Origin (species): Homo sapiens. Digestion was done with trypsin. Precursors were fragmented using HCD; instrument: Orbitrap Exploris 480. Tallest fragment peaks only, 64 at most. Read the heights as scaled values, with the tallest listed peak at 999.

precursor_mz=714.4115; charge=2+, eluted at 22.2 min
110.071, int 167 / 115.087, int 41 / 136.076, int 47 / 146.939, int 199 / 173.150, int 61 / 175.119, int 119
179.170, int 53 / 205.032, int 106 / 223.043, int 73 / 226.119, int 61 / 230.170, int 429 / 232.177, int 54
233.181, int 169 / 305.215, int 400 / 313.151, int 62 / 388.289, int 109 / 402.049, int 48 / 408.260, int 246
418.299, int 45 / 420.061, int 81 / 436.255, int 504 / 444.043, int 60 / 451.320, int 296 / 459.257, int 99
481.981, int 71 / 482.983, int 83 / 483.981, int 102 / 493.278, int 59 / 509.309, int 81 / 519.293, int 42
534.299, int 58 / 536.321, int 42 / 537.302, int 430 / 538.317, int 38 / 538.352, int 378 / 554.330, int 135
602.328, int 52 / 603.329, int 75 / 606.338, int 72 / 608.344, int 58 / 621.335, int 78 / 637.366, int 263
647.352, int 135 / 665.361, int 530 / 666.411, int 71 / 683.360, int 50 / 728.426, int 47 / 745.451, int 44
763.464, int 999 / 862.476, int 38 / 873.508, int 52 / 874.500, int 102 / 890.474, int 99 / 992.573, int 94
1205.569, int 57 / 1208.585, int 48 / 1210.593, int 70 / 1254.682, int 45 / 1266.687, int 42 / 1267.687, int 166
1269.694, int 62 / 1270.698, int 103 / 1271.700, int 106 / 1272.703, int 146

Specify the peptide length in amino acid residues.
Residue count: 7.

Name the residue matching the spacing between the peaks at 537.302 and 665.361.
Gap of 128.059 observed, consistent with residue mass 128.059 for glutamine (Q).

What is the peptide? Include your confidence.
(tmtpro)-MTQPQSK(tmtpro), very high, 99%

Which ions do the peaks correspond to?
451.320: y1 +K(tmtpro) | 538.352: y2 +S | 666.411: y3 +Q | 763.464: y4 +P | 992.573: y6 +TQ | 436.255: b1 +(tmtpro)-M | 537.302: b2 +T | 665.361: b3 +Q | 890.474: b5 +PQ | 745.451: y4-H2O | 873.508: y5-H2O | 874.500: y5-NH3 | 519.293: b2-H2O | 647.352: b3-H2O | 408.260: a1 | 509.309: a2 | 637.366: a3 | 862.476: a5 | 226.119: internal QP | 313.151: internal PQS | 305.215: tag ion

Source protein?
NF-kappa-B inhibitor-interacting Ras-like protein 2 (NKIRAS2, Q9NYR9), residues 168 to 174.

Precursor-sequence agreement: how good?
The expected m/z is 714.4122, making the error -1.0 ppm.

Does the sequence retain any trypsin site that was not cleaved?
It has none.

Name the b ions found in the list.
b1, b2, b3 and b5.